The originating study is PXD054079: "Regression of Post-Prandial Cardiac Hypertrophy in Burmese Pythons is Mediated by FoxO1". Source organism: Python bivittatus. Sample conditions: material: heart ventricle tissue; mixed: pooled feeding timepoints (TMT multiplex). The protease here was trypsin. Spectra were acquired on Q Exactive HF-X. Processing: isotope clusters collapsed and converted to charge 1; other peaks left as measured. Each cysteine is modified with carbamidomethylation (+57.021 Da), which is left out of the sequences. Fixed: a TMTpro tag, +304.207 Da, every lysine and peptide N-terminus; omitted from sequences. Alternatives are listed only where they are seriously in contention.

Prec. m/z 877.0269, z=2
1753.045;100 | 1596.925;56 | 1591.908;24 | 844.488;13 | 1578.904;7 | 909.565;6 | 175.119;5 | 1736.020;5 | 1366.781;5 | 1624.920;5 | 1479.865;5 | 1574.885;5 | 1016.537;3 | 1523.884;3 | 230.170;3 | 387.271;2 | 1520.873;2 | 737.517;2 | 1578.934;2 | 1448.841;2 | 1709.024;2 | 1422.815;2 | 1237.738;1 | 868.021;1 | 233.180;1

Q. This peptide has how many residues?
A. Length: 10 residues.

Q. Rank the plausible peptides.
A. {"KGDITNELVR": 0.99}

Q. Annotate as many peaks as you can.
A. y1+ = 175.12 | y3+ = 387.27 | b1+ = 737.52 | y7+ = 844.49 | prec-H2O++ = 868.02 | b3+ = 909.57 | y9+ = 1016.54 | b6+ = 1237.74 | b7+ = 1366.78 | b8+ = 1479.87 | b9+ = 1578.93 | prec+ = 1753.05

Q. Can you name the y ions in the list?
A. y1, y3, y7 and y9.